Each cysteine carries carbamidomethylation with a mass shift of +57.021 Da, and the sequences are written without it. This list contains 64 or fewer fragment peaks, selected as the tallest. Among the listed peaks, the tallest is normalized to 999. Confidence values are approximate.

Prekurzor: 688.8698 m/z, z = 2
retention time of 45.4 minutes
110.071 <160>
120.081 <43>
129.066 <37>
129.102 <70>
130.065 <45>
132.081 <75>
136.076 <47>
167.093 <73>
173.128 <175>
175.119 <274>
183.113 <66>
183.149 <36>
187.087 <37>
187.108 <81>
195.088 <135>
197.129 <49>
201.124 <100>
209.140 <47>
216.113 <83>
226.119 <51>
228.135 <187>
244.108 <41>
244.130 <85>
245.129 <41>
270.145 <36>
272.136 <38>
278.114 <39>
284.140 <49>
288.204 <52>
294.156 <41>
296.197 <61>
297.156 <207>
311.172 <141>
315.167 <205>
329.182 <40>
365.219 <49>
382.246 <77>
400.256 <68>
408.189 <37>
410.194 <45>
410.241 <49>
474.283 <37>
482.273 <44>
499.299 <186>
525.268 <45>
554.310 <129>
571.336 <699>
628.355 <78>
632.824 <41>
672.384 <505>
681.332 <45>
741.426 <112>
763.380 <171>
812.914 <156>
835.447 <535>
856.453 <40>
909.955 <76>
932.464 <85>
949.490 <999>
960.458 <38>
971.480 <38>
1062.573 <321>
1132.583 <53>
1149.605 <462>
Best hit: AGVSLNYTPWLR (99%)
Mods: none
Calculated mass: 1375.7248 Da
Mass error: +0.2 ppm
Intensity explained: 68%
Bond coverage: 10 of 11
Stretches of unproven order: A1-G2
Identified fragments:
- b2, 129.066
- Imm-Y, 136.076
- int SL-CO, 173.128
- y1, 175.119
- int SL-H2O, 183.113
- int VS, 187.108
- int SL, 201.124
- int GVS-H2O, 226.119
- b3, 228.135
- int GVS, 244.130
- int NY, 278.114
- int PW, 284.140
- y2, 288.204
- b4-H2O, 297.156
- b4, 315.167
- b5-H2O, 410.241
- y3, 474.283
- b6-NH3, 525.268
- y4-NH3, 554.310
- y4, 571.336
- y5, 672.384
- y6, 835.447
- y7-NH3, 932.464
- y7, 949.490
- y8, 1062.573
- y9-NH3, 1132.583
- y9, 1149.605

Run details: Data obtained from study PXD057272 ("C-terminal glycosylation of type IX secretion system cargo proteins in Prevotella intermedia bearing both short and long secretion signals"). The sample material stems from Prevotella intermedia ATCC 25611 = DSM 20706. Conditions of this sample: strain: ATCC 25611; medium: brain-heart infusion and tryptic soy broth with hemin, vitamin K and cysteine; time: 24 h growth. Peptides were generated by digestion with trypsin. MS/MS acquired on Orbitrap Fusion Lumos.